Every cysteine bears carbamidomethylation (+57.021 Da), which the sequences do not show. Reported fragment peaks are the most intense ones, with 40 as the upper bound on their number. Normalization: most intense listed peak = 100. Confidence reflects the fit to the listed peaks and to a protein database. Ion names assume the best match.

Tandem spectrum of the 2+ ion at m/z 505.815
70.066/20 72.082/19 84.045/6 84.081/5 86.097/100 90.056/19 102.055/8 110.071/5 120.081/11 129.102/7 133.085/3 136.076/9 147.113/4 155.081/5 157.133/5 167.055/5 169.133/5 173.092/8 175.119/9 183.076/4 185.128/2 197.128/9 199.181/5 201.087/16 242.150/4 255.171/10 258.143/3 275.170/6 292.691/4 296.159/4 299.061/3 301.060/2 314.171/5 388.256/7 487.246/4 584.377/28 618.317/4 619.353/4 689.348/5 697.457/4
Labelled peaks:
ion	m/z
y1	147.113
y2	275.170
y3	388.256
y5	584.377
y5²⁺	292.691
y6	697.457
b2	201.087
b3	314.171
y1-H2O	129.102
y2-NH3	258.143
b2-H2O	183.076
b3-H2O	296.159
a1	102.055
a2	173.092
internal AL-CO	157.133
internal PV-CO	169.133
internal AL	185.128
internal PV	197.128
internal IQ	242.150
imm. P	70.066
imm. V	72.082
imm. E-H2O	84.045
imm. K-NH3	84.081
imm. L/I	86.097
Candidates:
1. EALLPVIQK, 99%
PTMs: none | Chemical formula: C47H83N11O13 | Share of listed intensity explained: 74% | Bonds covered: 6 of 8 | Source protein: Glycosyl transferase, group 2 family protein (MXAN_1944, Q1DAZ1) | Protein positions: 165-173

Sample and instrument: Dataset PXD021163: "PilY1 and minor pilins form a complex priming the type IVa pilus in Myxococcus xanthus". Biological source: Myxococcus xanthus DK 1622. Sample conditions: strain: DK1622 derivative. For digestion, trypsin was used. Spectra from Q Exactive.